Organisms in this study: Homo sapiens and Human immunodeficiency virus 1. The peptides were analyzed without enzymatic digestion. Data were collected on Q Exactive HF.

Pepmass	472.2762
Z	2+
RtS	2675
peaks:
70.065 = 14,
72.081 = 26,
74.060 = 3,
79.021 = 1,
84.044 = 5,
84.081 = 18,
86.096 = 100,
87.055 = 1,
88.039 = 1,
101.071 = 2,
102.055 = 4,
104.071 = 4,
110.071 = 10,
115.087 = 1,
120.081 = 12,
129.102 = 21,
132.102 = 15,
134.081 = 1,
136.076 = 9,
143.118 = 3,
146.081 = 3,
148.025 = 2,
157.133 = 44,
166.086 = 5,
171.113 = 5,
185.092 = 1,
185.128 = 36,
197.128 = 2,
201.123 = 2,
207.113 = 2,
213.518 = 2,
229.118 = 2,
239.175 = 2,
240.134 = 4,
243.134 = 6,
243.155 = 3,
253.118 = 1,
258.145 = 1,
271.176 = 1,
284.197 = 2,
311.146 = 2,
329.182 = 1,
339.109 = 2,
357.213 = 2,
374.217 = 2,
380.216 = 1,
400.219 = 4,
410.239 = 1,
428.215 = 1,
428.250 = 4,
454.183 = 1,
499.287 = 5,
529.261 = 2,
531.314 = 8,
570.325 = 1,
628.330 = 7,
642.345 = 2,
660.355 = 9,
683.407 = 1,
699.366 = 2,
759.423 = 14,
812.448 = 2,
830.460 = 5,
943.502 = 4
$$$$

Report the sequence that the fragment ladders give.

A neutral mass of 942.538 Da follows from the precursor at m/z 472.2762 with charge 2+.

Take water plus a proton (19.018) as the start and read the y series from the C-terminus:
y1 132.102: +113.084 = L/I
y 531.314: +399.212 = a stretch that the mass alone does not identify
y 660.355: +129.041 = E
y 759.423: +99.068 = V
y 830.460: +71.037 = A
From: last y ion; to: whole peptide (MH+); difference: 113.09 = L/I

The b series is read from the N-terminus and starts from a proton (1.007):
b2 185.128: +184.121 = a gap, perhaps A + L/I
b3 284.197: +99.069 = V
b 683.407: +399.210 = a stretch that the mass alone does not identify
b 812.448: +129.041 = E
MH+ minus water minus the last b ion: 113.09 = L/I

From b 683.407, y 531.314 and the neutral mass: 270.17 = a stretch that the mass alone does not identify

Partial sequence: LAVE<270.17>EL. L = Leu or Ile.

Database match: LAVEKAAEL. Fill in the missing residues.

270.17: KAA, 270.169 by calculation
Calculated mass 942.539 Da; observed 942.538 Da.

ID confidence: 0.99
Ion assignments: L/I immonium 86.096, a2 157.133, b2 185.128, V immonium 72.081, K-NH3 immonium 84.081, y1 132.102, y7 759.423, y6 660.355, y5 531.314, y2-H2O 243.134, E-H2O immonium 84.044, y8 830.460, internal AV 171.113, internal AVEK 428.250, E immonium 102.055, internal EKAA 400.219, internal EK-H2O 240.134, internal AV-CO 143.118, internal VE 229.118, b8 812.448, y6-H2O 642.345, b3 284.197, internal VE-CO 201.123, internal VEK 357.213, internal EK 258.145, y7++ 380.216, b7 683.407, internal EKA 329.182, internal KAA 271.176